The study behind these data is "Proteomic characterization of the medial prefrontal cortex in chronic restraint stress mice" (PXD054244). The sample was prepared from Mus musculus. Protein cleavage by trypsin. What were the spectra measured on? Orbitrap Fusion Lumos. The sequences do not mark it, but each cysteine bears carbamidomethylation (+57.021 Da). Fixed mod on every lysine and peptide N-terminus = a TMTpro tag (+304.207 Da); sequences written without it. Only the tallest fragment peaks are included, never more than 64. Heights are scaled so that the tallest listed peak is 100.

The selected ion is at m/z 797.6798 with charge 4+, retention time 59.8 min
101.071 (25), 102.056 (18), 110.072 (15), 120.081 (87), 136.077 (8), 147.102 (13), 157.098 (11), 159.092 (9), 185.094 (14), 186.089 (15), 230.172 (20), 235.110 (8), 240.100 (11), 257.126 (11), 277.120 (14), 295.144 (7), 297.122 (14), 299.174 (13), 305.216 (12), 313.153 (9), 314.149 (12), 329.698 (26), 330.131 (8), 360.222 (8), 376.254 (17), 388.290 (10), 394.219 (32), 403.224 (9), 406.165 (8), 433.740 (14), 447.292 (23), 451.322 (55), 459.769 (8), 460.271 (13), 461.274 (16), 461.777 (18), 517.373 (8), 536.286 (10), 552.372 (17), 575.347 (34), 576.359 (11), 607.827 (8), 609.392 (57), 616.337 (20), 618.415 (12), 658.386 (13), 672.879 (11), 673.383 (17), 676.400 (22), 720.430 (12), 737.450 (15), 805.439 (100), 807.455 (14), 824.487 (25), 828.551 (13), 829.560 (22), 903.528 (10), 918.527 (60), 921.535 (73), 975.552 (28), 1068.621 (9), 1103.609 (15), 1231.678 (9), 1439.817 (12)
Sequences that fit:
  AAQTELGQQILADFEEAFPSQGTK - 99%
Formula: C129[13C]14H225N31[15N]4O46; Theoretical neutral mass: 3186.6694 Da; Precursor error: +6.5 ppm; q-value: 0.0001; Organism: Mus musculus; Order not shown by the fragments: I10-A17
Peak annotations: y1 +K 451.322, y2 +T 552.372, y3 +G 609.392, y4 +Q 737.450, y5 +S 824.487, y6 +P 921.535, y6(2+) 461.274, y7 +F 1068.621, b1 +A 376.254, b2 +A 447.292, b3 +Q 575.347, b4 +T 676.400, b5 +E 805.439, b6 +L 918.527, b7 +G 975.552, b8 +Q 1103.609, b9 +Q 1231.678, y4-17 720.430, y4-18(2+) 360.222, y5-17 807.455, y6-18 903.528, b4-18 658.386, b11-18 1439.817, int. PS-28 157.098, int. PS 185.094, int. GQ 186.089, int. QQ 257.126, int. FE 277.120, int. PSQ-18 295.144, int. LGQ 299.174, int. PSQ 313.153, int. GQQ 314.149, int. EEA 330.131, int. FEE 406.165, imm Q 101.071, imm E 102.056, imm F 120.081, intact tag 305.216, y6(2+) 13C 461.777